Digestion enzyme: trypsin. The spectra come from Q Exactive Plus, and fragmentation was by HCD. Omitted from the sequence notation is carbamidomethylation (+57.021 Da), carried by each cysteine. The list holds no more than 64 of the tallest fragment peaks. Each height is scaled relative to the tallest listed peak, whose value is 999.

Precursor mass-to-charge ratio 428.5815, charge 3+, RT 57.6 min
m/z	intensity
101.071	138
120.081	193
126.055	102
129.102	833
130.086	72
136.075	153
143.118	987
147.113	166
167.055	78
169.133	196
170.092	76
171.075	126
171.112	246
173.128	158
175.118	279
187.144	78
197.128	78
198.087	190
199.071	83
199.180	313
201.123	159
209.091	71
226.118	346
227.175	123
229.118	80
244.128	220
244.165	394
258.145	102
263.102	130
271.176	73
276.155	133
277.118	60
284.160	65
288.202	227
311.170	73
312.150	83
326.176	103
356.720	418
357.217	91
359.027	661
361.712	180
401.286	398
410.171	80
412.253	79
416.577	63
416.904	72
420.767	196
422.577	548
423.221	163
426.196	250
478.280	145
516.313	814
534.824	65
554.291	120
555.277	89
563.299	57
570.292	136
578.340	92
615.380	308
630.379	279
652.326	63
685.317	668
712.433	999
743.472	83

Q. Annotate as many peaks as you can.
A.
y1 +R 175.118
y2 +L 288.202
y3 +I 401.286
y4 +D 516.313
y5 +V 615.380
y6 +P 712.433
y6++ 356.720
y7++ +K 420.767
y8++ +D 478.280
y9++ +I 534.824
y10++ +S 578.340
y2-NH3 271.176
y7-NH3++ 412.253
b2-H2O 198.087
b2-NH3 199.071
b3-H2O 311.170
b3-NH3 312.150
b4-H2O 426.196
b5-H2O 554.291
b5-NH3 555.277
b6-NH3 652.326
b6-H2O++ 326.176
a1 101.071
p-H2O+++ 422.577
PV-CO internal 169.133
SI-CO internal 173.128
PV internal 197.128
IL-CO internal 199.180
SI internal 201.123
IL internal 227.175
ID internal 229.118
DK internal 244.128

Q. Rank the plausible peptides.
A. {"QSIDKPVDILR": "almost certain, 99%"}